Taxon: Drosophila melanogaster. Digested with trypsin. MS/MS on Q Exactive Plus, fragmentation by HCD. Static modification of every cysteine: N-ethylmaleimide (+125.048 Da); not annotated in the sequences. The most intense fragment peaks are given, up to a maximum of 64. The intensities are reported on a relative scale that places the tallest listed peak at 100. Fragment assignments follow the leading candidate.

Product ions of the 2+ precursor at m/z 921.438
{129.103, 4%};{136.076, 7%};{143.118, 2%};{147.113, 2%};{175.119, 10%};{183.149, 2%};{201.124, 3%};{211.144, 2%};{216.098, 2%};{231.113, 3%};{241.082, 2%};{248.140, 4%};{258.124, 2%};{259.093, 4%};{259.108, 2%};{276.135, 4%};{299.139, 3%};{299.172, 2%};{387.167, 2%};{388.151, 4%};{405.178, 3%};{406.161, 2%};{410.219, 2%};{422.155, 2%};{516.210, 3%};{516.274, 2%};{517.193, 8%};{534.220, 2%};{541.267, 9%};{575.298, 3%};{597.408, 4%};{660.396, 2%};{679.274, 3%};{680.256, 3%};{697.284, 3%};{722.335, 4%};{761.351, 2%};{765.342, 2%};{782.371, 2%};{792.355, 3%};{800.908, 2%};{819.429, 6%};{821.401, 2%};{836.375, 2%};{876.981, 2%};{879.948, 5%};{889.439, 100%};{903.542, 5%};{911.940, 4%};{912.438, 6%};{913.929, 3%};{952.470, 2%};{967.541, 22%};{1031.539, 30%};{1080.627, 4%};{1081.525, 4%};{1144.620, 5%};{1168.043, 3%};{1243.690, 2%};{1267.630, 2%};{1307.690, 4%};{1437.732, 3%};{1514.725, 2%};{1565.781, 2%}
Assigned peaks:
143.118: a2
175.119: y1
299.172: b3
516.210: b5-NH3
541.267: y7++
761.351: b7
819.429: y5
889.439: prec-CH4SO++
912.438: prec-H2O++
1081.525: y7
Top candidate: AVQSM(ox)LDFDFICRR (strong, 90%)
Modifications: oxidation on M5; Chemical formula: C80H124N22O24S2; Theoretical neutral mass: 1840.8600 Da; Backbone bonds with an ion: 4 of 13; Measured neutral mass: 1840.861 Da; Order not fixed by the main ion series: A1-Q3, S4-D7, F8-D9, F10-R13